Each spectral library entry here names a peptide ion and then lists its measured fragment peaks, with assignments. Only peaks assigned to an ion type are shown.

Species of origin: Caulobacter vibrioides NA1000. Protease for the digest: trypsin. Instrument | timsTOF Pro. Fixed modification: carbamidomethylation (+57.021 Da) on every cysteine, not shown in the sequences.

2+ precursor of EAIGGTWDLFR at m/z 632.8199
951.471 / 100 "y8",
894.443 / 47 "y7",
550.300 / 27 "y4",
736.372 / 24 "y5",
876.442 / 23 "y7-H2O",
435.275 / 22 "y3",
837.434 / 14 "y6",
933.447 / 12 "y8-H2O",
532.775 / 10 "y9++",
322.189 / 9 "y2",
511.257 / 8 "b6-H2O",
1064.547 / 5 "y9",
296.163 / 4 "b3-H2O"
P(correct): 0.99

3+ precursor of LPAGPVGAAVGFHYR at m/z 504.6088
679.331 / 100 "y5",
977.495 / 44 "y9",
778.400 / 28 "y6",
475.241 / 25 "y3",
849.438 / 23 "y7",
1398.733 / 16 "y14",
338.184 / 15 "y2",
1173.616 / 14 "y11",
1230.640 / 12 "y12",
622.311 / 12 "y4",
663.383 / 11 "b8",
592.341 / 10 "b7",
734.420 / 10 "b9",
920.473 / 10 "y8",
479.261 / 9 "internal PAGPVG",
1076.571 / 8 "y10",
458.214 / 7 "y3-NH3",
325.188 / 7 "internal AGPV",
1301.671 / 6 "y13",
422.240 / 6 "internal PAGPV",
662.302 / 6 "y5-NH3",
615.822 / 6 "y12++",
339.198 / 5 "b4",
396.224 / 5 "internal PVGAA",
706.425 / 4 "a9",
342.154 / 4 "internal GFH",
389.702 / 4 "y6++",
226.117 / 4 "internal PAG",
761.373 / 3 "y6-NH3",
960.465 / 3 "y9-NH3",
507.330 / 3 "a6",
635.385 / 3 "a8",
301.130 / 3 "internal HY",
254.150 / 3 "internal GPV",
436.256 / 3 "b5",
321.156 / 2 "y2-NH3",
535.319 / 2 "b6",
285.134 / 2 "internal FH"
P(correct): 0.99

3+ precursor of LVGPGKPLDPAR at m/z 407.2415
668.374 / 100 "y6",
343.210 / 71 "y3",
853.487 / 16 "y8",
458.236 / 14 "y4",
326.179 / 13 "y3-NH3",
608.344 / 7 "internal PGKPLD",
651.350 / 6 "y6-NH3",
283.174 / 5 "internal PGK",
475.771 / 4 "y9++",
796.466 / 4 "y7",
340.198 / 4 "internal GPGK",
554.294 / 4 "y5-NH3",
334.687 / 3 "y6++",
504.286 / 3 "y10++",
466.775 / 3 "y9-H2O++",
396.259 / 3 "internal GKPL"
P(correct): 0.99